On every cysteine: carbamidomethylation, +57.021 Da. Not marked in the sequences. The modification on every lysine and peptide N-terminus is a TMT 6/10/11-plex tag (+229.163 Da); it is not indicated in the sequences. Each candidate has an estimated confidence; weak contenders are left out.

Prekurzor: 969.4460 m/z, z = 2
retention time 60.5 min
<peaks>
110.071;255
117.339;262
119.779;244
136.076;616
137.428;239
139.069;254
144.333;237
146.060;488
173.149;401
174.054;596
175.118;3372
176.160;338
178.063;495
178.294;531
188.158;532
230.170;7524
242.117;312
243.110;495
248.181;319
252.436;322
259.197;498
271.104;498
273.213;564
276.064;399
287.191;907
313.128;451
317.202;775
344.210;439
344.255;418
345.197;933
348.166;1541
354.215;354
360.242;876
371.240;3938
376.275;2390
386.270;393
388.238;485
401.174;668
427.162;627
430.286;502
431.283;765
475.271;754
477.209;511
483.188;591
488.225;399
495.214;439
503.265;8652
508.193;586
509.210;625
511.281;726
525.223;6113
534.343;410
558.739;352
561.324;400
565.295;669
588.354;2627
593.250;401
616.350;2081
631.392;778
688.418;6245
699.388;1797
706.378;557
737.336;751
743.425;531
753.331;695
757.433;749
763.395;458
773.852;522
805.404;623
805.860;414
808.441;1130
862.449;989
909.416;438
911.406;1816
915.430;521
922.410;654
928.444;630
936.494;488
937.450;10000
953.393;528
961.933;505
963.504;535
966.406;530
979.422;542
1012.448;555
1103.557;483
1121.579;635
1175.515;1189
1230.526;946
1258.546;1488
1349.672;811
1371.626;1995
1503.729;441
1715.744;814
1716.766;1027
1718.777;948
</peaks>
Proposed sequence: GTDIM[Oxidation]YTGTLDCW[Trp->Kynurenin]R, probability 0.90
Modified residues: oxidation on M5 and oxidation to kynurenine on W13
Chemical formula: C79[13C]4H129N20[15N]O28S2
Calculated mass: 1936.8862 Da
Precursor mass error: -4.5 ppm
Precursor neutral mass: 1936.877 Da
Residues whose order the peaks leave open: G8-T9, L10-D11, C12-W13
Peak assignments: 937.450: parent-CH4SO^2, 503.265: b3, 230.170: tag ion, 525.223: y3, 175.118: y1, 588.354: a4, 616.350: b4, 1371.626: y11-CH4SO, 911.406: y7, 699.388: b5-CH4SO, 348.166: y2-NH3, 1258.546: y10-CH4SO, 1175.515: y9, 862.449: b6-CH4SO, 287.191: b1, 360.242: a2, 1349.672: b11-CH4SO, 475.271: a3, 753.331: y5, 136.076: imm. Y, 508.193: y3-NH3, 1012.448: y8, 259.197: a1, 388.238: b2

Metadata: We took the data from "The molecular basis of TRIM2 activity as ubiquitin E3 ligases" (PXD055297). Species in the dataset: Homo sapiens and Mus musculus. Conditions of this sample: method: TMT isobaric labelling, high pH reversed-phase fractionation, nanoLC-MS/MS DDA; fraction: fraction 10. Proteolysis: trypsin. Which fragmentation method? HCD.